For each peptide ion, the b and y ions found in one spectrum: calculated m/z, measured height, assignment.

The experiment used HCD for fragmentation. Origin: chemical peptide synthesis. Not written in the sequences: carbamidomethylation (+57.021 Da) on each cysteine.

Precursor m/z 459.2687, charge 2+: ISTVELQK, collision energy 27
• 147.113 → 0.06 "y1"
• 201.123 → 0.48 "b2"
• 259.153 → 0.01 "y4++"
• 275.171 → 0.12 "y2"
• 302.171 → 0.01 "b3"
• 308.687 → 0.04 "y5++"
• 359.211 → 0.05 "y6++"
• 388.255 → 0.15 "y3"
• 401.239 → 0.01 "b4"
• 402.727 → 0.01 "y7++"
• 517.298 → 0.31 "y4"
• 530.282 → 0.04 "b5"
• 616.366 → 0.28 "y5"
• 643.366 → 0.01 "b6"
• 717.414 → 0.82 "y6"
• 771.425 → 0.01 "b7"
• 804.446 → 1.00 "y7"

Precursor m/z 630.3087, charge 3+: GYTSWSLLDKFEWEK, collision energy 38
• 147.113 → 1.00 "y1"
• 221.092 → 0.94 "b2"
• 276.155 → 0.43 "y2"
• 322.140 → 0.21 "b3"
• 433.724 → 0.08 "y6++"
• 462.235 → 0.73 "y3"
• 491.237 → 0.13 "y7++"
• 547.779 → 0.20 "y8++"
• 591.277 → 0.59 "y4"
• 604.322 → 0.18 "y9++"
• 647.838 → 0.34 "y10++"
• 738.346 → 0.91 "y5"
• 740.877 → 0.18 "y11++"
• 784.393 → 0.17 "y12++"
• 834.917 → 0.08 "y13++"
• 866.441 → 0.57 "y6"
• 981.468 → 0.83 "y7"
• 1094.552 → 0.66 "y8"
• 1207.636 → 0.39 "y9"
• 1294.668 → 0.52 "y10"
• 1480.747 → 0.06 "y11"

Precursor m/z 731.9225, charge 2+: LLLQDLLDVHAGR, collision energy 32
• 175.119 → 0.04 "y1"
• 227.175 → 0.87 "b2"
• 232.140 → 0.14 "y2"
• 303.178 → 0.22 "y3"
• 340.259 → 0.15 "b3"
• 384.212 → 0.01 "y7++"
• 440.236 → 0.38 "y4"
• 440.754 → 0.04 "y8++"
• 468.318 → 0.04 "b4"
• 498.267 → 0.06 "y9++"
• 539.305 → 0.51 "y5"
• 562.296 → 0.15 "y10++"
• 583.345 → 0.14 "b5"
• 618.838 → 0.39 "y11++"
• 654.332 → 0.61 "y6"
• 675.380 → 0.11 "y12++"
• 696.429 → 0.06 "b6"
• 767.416 → 0.66 "y7"
• 809.513 → 0.01 "b7"
• 880.500 → 0.49 "y8"
• 924.540 → 0.03 "b8"
• 995.527 → 1.00 "y9"
• 1023.608 → 0.01 "b9"
• 1123.585 → 0.62 "y10"
• 1160.667 → 0.03 "b10"
• 1231.704 → 0.02 "b11"
• 1236.670 → 0.42 "y11"
• 1349.754 → 0.02 "y12"

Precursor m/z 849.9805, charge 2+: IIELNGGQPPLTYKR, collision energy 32
• 175.119 → 0.09 "y1"
• 227.175 → 0.27 "b2"
• 356.218 → 0.29 "b3"
• 437.761 → 0.05 "y7++"
• 466.277 → 0.06 "y3"
• 567.325 → 0.04 "y4"
• 736.896 → 0.08 "y13++"
• 777.462 → 0.07 "y6"
• 793.438 → 0.05 "y14++"
• 825.446 → 0.05 "b8"
• 874.515 → 1.00 "y7"
• 1059.595 → 0.06 "y9"
• 1116.616 → 0.22 "y10"
• 1230.659 → 0.25 "y11"
• 1343.743 → 0.12 "y12"
• 1472.786 → 0.08 "y13"

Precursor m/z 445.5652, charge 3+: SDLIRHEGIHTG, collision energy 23
• 177.087 → 0.30 "y2"
• 203.066 → 0.29 "b2"
• 242.629 → 0.01 "y5++"
• 293.171 → 0.02 "b5++"
• 307.151 → 0.01 "y6++"
• 314.146 → 0.07 "y3"
• 316.150 → 0.11 "b3"
• 361.701 → 0.11 "b6++"
• 375.680 → 0.05 "y7++"
• 426.222 → 0.13 "b7++"
• 427.230 → 0.03 "y4"
• 429.234 → 0.01 "b4"
• 453.731 → 0.24 "y8++"
• 454.733 → 0.07 "b8++"
• 484.251 → 0.10 "y5"
• 510.273 → 0.57 "y9++"
• 511.275 → 0.12 "b9++"
• 566.815 → 1.00 "y10++"
• 579.804 → 0.35 "b10++"
• 585.336 → 0.06 "b5"
• 613.294 → 0.07 "y6"
• 624.328 → 0.33 "y11++"
• 630.328 → 0.01 "b11++"
• 722.394 → 0.04 "b6"
• 750.353 → 0.02 "y7"
• 851.437 → 0.01 "b7"
• 908.458 → 0.01 "b8"
• 1021.543 → 0.07 "b9"

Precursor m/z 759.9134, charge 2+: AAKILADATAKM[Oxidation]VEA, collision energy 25
• 271.176 → 0.27 "b3"
• 384.261 → 0.65 "b4"
• 428.250 → 0.08 "b9++"
• 465.201 → 0.08 "y4"
• 497.345 → 0.40 "b5"
• 568.382 → 0.30 "b6"
• 593.296 → 0.19 "y5"
• 601.334 → 0.16 "b12++"
• 650.868 → 0.68 "b13++"
• 664.333 → 0.12 "y6"
• 683.409 → 0.27 "b7"
• 688.876 → 0.12 "y13++"
• 715.390 → 1.00 "b14++"
• 724.395 → 0.18 "y14++"
• 754.446 → 0.11 "b8"
• 765.381 → 0.11 "y7"
• 836.418 → 0.15 "y8"
• 855.493 → 0.16 "b9"
• 951.445 → 0.24 "y9"
• 1022.482 → 0.43 "y10"
• 1054.625 → 0.16 "b11"
• 1135.566 → 0.42 "y11"
• 1201.661 → 0.13 "b12"
• 1248.650 → 0.12 "y12"

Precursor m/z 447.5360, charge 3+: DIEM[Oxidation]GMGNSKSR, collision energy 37
• 175.119 → 0.24 "y1"
• 229.118 → 0.21 "b2"
• 239.143 → 0.04 "y4++"
• 262.151 → 0.30 "y2"
• 296.164 → 0.04 "y5++"
• 324.675 → 0.20 "y6++"
• 358.161 → 0.03 "b3"
• 390.195 → 0.06 "y7++"
• 390.246 → 0.17 "y3"
• 418.706 → 0.17 "y8++"
• 477.278 → 0.35 "y4"
• 492.223 → 0.09 "y9++"
• 540.228 → 0.01 "b10++"
• 556.745 → 0.01 "y10++"
• 591.321 → 0.20 "y5"
• 648.342 → 1.00 "y6"
• 779.383 → 0.09 "y7"
• 836.404 → 0.41 "y8"

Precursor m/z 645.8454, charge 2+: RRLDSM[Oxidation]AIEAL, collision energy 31
• 132.102 → 0.17 "y1"
• 203.139 → 0.26 "y2"
• 313.210 → 0.07 "b2"
• 388.198 → 0.07 "b6++"
• 423.716 → 0.27 "b7++"
• 480.258 → 0.27 "b8++"
• 541.320 → 0.73 "b4"
• 544.779 → 1.00 "b9++"
• 580.298 → 0.45 "b10++"

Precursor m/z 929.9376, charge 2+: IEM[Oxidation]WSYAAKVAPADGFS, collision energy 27
• 243.134 → 0.12 "b2"
• 253.118 → 0.08 "y2"
• 310.140 → 0.01 "y3"
• 390.169 → 0.36 "b3"
• 425.167 → 0.04 "y4"
• 496.204 → 0.02 "y5"
• 576.249 → 0.08 "b4"
• 593.257 → 1.00 "y6"
• 598.294 → 0.01 "b10++"
• 598.801 → 0.01 "y12++"
• 633.813 → 0.02 "b11++"
• 663.281 → 0.08 "b5"
• 664.294 → 0.23 "y7"
• 682.339 → 0.02 "b12++"
• 763.362 → 0.04 "y8"
• 775.371 → 0.03 "b14++"
• 803.882 → 0.06 "b15++"
• 808.874 → 0.01 "y15++"
• 826.344 → 0.06 "b6"
• 877.416 → 0.09 "b16++"
• 891.457 → 0.13 "y9"
• 897.381 → 0.07 "b7"
• 962.494 → 0.17 "y10"
• 968.418 → 0.10 "b8"
• 1033.531 → 0.21 "y11"
• 1096.513 → 0.03 "b9"
• 1195.582 → 0.15 "b10"
• 1196.595 → 0.21 "y12"
• 1266.619 → 0.38 "b11"
• 1283.627 → 0.17 "y13"
• 1434.709 → 0.02 "b13"
• 1469.706 → 0.09 "y14"
• 1549.736 → 0.02 "b14"
• 1606.757 → 0.02 "b15"
• 1616.741 → 0.01 "y15"